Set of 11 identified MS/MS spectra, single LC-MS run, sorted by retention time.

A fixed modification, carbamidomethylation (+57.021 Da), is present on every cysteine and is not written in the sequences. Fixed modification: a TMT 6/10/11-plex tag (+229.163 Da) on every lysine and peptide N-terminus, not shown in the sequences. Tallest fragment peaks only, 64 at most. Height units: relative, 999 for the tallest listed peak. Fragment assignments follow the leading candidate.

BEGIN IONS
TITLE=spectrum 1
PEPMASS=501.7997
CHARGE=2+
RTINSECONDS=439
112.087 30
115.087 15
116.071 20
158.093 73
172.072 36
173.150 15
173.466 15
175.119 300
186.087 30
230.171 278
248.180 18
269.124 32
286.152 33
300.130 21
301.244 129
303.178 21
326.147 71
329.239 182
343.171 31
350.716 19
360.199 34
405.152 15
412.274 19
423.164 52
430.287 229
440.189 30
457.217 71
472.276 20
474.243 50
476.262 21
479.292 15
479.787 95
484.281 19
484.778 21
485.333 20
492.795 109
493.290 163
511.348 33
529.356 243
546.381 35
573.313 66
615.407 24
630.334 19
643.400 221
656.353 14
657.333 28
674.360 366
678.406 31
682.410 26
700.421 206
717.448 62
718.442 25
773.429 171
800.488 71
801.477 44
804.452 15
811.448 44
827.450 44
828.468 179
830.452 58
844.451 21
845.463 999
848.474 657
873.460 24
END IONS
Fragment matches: y1+ (175.12); y2+ (303.18); y3+ (360.20); y4+ (474.24); y5+ (573.31); y6+ (674.36); b1+ (329.24); b2+ (430.29); b3+ (529.36); b4+ (643.40); b5+ (700.42); y1-NH3+ (158.09); y2-NH3+ (286.15); y3-NH3+ (343.17); y4-NH3+ (457.22); y6-H2O+ (656.35); y6-NH3+ (657.33); b2-H2O+ (412.27); b3-H2O+ (511.35); b5-H2O+ (682.41); b6-NH3+ (811.45); a1+ (301.24); a4+ (615.41); p-H2O++ (492.80); p-NH3++ (493.29); int(NG) (172.07); int(GQ) (186.09); int(NGQ) (300.13); immonium R-NH3 (112.09); tag ion (230.17)
Likeliest peptide: VTVNGQR
How sure: 99%
Bond coverage: 6 of 6

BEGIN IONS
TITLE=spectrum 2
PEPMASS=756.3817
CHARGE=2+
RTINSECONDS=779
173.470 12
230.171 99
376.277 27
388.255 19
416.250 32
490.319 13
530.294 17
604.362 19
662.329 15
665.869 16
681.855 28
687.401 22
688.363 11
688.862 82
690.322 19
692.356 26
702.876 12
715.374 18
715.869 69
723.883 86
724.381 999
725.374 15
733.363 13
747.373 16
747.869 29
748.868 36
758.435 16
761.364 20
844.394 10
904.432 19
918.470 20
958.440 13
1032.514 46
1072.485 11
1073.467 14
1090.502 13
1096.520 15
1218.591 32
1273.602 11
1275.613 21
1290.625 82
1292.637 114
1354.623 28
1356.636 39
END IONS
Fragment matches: y1+ (376.28); y2+ (490.32); y3+ (604.36); y7+ (1096.52); b1+ (416.25); b2+ (530.29); b3+ (690.32); b4+ (761.36); y4-CH4SO+ (687.40); y5-CH4SO+ (758.44); y6-CH4SO+ (918.47); y7-CH4SO+ (1032.51); b5-CH4SO+ (844.39); b6-CH4SO+ (958.44); b7-CH4SO+ (1072.49); a1+ (388.26); a3+ (662.33); a4+ (733.36); p-CH4SO++ (724.38); p-H2O++ (747.37); p-NH3++ (747.87); tag ion (230.17)
Likeliest peptide: WNCAM(ox)NNK
How sure: 90%
Bond coverage: 7 of 7

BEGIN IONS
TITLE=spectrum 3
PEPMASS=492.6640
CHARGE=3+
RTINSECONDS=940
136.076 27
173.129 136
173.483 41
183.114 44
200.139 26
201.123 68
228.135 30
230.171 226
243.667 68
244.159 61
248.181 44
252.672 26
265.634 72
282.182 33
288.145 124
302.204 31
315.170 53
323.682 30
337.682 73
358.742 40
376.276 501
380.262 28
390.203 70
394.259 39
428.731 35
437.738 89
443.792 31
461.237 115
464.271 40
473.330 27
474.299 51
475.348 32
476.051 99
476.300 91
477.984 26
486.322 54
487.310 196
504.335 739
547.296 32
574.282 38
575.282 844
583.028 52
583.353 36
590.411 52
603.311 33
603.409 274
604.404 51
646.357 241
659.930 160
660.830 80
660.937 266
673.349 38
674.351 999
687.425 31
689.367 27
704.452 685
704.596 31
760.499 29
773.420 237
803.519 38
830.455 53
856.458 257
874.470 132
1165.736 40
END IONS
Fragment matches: y1+ (376.28); y3+ (590.41); b2++ (358.74); b3++ (394.26); b4++ (443.79); tag ion (230.17)
Likeliest peptide: KEAVTIK
How sure: 90%
Bond coverage: 4 of 6

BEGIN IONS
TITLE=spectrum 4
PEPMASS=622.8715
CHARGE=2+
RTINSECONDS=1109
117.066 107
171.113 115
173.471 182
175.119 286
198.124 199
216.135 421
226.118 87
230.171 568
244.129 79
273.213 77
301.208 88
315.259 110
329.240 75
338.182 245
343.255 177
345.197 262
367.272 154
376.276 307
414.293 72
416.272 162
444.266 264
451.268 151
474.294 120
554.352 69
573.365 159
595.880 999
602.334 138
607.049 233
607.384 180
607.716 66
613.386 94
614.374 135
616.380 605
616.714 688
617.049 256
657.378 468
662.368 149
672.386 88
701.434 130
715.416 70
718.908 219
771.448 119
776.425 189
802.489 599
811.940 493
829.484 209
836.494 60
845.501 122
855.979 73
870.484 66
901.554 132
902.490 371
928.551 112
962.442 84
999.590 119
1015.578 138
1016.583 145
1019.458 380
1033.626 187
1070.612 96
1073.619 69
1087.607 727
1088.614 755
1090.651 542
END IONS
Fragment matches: y1+ (175.12); y6+ (672.39); y7+ (771.45); y8+ (902.49); b1+ (343.26); b2+ (474.29); b3+ (573.37); b5+ (829.48); b6+ (928.55); b7+ (999.59); a1+ (315.26); tag ion (230.17)
Likeliest peptide: LMVQQVAAR
How sure: 90%
Bond coverage: 7 of 8

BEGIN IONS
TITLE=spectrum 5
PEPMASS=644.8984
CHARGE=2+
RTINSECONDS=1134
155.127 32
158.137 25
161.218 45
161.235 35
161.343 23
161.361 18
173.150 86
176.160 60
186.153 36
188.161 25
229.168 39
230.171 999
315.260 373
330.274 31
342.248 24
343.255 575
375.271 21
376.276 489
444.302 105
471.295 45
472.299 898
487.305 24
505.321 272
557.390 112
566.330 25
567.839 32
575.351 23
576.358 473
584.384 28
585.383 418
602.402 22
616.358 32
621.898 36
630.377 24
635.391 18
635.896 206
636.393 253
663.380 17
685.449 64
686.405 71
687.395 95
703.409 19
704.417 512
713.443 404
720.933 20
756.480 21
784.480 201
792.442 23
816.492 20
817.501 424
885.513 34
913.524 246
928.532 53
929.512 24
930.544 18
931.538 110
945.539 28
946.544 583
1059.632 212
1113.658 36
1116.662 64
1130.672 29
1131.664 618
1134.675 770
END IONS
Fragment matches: y1+ (376.28); y2+ (505.32); y3+ (576.36); y4+ (704.42); y5+ (817.50); y6+ (946.54); b1+ (343.26); b2+ (472.30); b3+ (585.38); b4+ (713.44); b5+ (784.48); b6+ (913.52); y2-H2O+ (487.31); y4-H2O+ (686.41); y4-NH3+ (687.40); y6-H2O+ (928.53); y6-NH3+ (929.51); a1+ (315.26); a2+ (444.30); a3+ (557.39); a4+ (685.45); a5+ (756.48); p-H2O++ (635.90); p-NH3++ (636.39); tag ion (230.17)
Likeliest peptide: IEIQAEK
How sure: 98%
Bond coverage: 6 of 6

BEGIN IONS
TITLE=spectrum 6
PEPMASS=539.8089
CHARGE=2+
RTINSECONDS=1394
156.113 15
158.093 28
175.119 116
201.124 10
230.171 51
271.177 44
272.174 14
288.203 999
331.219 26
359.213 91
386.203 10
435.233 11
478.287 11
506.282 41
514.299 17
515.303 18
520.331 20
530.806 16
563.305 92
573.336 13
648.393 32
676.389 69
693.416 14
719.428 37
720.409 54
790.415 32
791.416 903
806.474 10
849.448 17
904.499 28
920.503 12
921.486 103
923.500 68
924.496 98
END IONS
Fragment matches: y1+ (175.12); y2+ (288.20); y5+ (573.34); y6+ (720.41); b1+ (359.21); b2+ (506.28); b3+ (563.31); b4+ (676.39); b5+ (791.42); b6+ (904.50); y1-NH3+ (158.09); y2-NH3+ (271.18); y3-NH3+ (386.20); a1+ (331.22); a2+ (478.29); a4+ (648.39); p-H2O++ (530.81); tag ion (230.17)
Likeliest peptide: EFGIDLR
How sure: 98%
Bond coverage: 6 of 6

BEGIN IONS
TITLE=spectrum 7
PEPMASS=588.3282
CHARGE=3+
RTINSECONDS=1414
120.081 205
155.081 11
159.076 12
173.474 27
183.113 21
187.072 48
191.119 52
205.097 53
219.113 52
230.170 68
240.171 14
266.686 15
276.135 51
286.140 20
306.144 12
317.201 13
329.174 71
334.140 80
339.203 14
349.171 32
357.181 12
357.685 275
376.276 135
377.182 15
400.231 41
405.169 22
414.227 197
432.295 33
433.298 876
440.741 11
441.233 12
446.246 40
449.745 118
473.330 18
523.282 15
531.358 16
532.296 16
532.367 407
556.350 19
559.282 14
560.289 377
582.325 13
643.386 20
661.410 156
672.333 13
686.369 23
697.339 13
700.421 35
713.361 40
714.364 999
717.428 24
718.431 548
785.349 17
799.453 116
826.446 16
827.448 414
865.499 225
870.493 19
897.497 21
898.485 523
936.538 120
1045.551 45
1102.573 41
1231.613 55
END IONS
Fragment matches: y1+ (376.28); y2+ (433.30); y3+ (532.37); y3++ (266.69); y4+ (661.41); y5+ (718.43); y6+ (865.50); y7+ (936.54); b1+ (317.20); b2+ (446.25); b3+ (560.29); b5+ (714.36); b6+ (827.45); b7+ (898.49); b8+ (1045.55); b9+ (1102.57); b10+ (1231.61); y5-H2O+ (700.42); b5-NH3+ (697.34); a3+ (532.30); a5+ (686.37); a6+ (799.45); a7+ (870.49); p-H2O+++ (582.33); int(PG) (155.08); int(GE-CO) (159.08); int(GE) (187.07); int(AF-CO) (191.12); int(FG) (205.10); int(AF) (219.11); int(AFG) (276.14); int(GEV) (286.14); int(FGE) (334.14); int(PGIA) (339.20); immonium F (120.08); tag ion (230.17)
Likeliest peptide: SENPGIAFGEVGK
How sure: 99%
Bond coverage: 11 of 12

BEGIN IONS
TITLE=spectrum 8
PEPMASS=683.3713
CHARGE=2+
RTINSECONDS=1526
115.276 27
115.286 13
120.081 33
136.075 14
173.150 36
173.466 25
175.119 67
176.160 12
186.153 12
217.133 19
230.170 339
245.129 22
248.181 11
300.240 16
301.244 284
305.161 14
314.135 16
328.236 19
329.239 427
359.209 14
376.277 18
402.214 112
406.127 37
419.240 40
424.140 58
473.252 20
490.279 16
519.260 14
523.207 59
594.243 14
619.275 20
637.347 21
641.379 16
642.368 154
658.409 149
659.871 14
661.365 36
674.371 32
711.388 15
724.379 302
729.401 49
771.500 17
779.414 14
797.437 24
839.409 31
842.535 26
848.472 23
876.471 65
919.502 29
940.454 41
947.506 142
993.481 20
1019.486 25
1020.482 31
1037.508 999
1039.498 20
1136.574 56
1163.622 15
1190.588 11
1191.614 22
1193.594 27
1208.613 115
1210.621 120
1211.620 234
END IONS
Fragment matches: y1+ (175.12); y3+ (419.24); y4+ (490.28); y5+ (637.35); y6+ (724.38); y7+ (839.41); y8+ (940.45); y9+ (1037.51); y9++ (519.26); b1+ (329.24); b4+ (642.37); b5+ (729.40); b6+ (876.47); b7+ (947.51); y2-NH3+ (305.16); y3-NH3+ (402.21); y4-NH3+ (473.25); y9-NH3+ (1020.48); b5-H2O+ (711.39); a1+ (301.24); a6+ (848.47); p-H2O++ (674.37); int(PF-CO) (217.13); int(PF) (245.13); int(PTD) (314.14); int(PTDSFA) (619.28); immonium F (120.08); tag ion (230.17)
Likeliest peptide: VPTDSFAPFR
How sure: 99%
Bond coverage: 8 of 9

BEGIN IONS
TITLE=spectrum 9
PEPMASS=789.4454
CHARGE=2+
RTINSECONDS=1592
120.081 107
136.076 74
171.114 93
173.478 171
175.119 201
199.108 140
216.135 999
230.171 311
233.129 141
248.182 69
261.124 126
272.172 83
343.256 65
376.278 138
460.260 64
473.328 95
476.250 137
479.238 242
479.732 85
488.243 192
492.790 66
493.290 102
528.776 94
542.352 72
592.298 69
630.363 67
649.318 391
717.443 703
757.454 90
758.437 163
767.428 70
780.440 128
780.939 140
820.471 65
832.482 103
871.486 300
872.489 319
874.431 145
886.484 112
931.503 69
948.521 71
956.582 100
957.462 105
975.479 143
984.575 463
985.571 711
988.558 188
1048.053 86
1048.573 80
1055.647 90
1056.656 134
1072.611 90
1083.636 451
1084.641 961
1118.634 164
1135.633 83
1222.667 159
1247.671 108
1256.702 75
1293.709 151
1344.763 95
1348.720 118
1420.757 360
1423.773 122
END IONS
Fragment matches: y1+ (175.12); y7+ (820.47); y8+ (948.52); y10+ (1118.63); y11+ (1247.67); b2+ (460.26); b4+ (630.36); b5+ (758.44); b6+ (886.48); b10+ (1256.70); y8-NH3+ (931.50); p-H2O++ (780.44); p-NH3++ (780.94); immonium F (120.08); tag ion (230.17)
Likeliest peptide: TEGLQQVSLAFR
How sure: 90%
Bond coverage: 7 of 11

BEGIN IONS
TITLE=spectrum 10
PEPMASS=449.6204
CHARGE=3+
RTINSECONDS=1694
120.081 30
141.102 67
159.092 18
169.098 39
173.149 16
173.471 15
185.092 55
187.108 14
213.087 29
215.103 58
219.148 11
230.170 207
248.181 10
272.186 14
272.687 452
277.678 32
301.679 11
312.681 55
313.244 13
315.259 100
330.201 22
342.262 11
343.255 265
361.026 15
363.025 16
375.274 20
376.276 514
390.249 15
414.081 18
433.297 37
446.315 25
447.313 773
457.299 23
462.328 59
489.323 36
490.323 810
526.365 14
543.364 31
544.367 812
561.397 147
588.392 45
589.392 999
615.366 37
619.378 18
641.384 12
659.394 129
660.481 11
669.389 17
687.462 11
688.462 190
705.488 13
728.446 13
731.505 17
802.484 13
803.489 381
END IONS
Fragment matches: y1+ (376.28); y2+ (447.31); y3+ (544.37); y3++ (272.69); y4+ (659.39); y4++ (330.20); b1+ (343.26); b2+ (490.32); b3+ (589.39); b4+ (688.46); b5+ (803.49); y4-H2O+ (641.38); a1+ (315.26); a2+ (462.33); a3+ (561.40); int(PA-CO) (141.10); int(PA) (169.10); int(DP-CO) (185.09); int(VD-CO) (187.11); int(DP) (213.09); int(VD) (215.10); immonium F (120.08); tag ion (230.17)
Likeliest peptide: IFVVDPAK
How sure: 99%
Bond coverage: 7 of 7

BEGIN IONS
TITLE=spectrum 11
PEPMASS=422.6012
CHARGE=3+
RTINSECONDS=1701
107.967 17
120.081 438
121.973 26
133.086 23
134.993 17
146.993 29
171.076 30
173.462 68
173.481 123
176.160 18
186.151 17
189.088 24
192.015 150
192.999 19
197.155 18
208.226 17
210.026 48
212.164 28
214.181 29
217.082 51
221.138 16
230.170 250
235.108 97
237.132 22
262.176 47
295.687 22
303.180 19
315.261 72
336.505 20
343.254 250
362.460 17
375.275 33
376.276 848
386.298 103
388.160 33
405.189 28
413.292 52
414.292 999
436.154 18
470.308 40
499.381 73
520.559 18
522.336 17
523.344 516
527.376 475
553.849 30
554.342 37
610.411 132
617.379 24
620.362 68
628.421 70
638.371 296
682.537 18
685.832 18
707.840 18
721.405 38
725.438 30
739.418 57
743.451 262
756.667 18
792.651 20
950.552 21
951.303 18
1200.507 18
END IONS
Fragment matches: y1+ (376.28); y2+ (523.34); y2++ (262.18); y3+ (638.37); y4+ (739.42); b1+ (343.25); b2+ (414.29); b3+ (527.38); b4+ (628.42); b5+ (743.45); y3-H2O+ (620.36); y4-H2O+ (721.41); b4-H2O+ (610.41); b5-H2O+ (725.44); a1+ (315.26); a2+ (386.30); a3+ (499.38); int(TD-CO) (189.09); int(TD) (217.08); immonium F (120.08); tag ion (230.17)
Likeliest peptide: LAITDFK
How sure: 99%
Bond coverage: 6 of 6

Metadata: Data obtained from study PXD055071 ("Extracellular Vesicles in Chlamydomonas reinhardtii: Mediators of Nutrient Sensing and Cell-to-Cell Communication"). Sample organism: Chlamydomonas reinhardtii. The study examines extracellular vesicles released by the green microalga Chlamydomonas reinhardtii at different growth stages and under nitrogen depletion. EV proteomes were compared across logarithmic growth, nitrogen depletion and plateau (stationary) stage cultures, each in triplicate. Experimental condition: material: extracellular vesicles from culture medium. The digestion used trypsin. Fragment spectra were generated by HCD and measured on Orbitrap Fusion.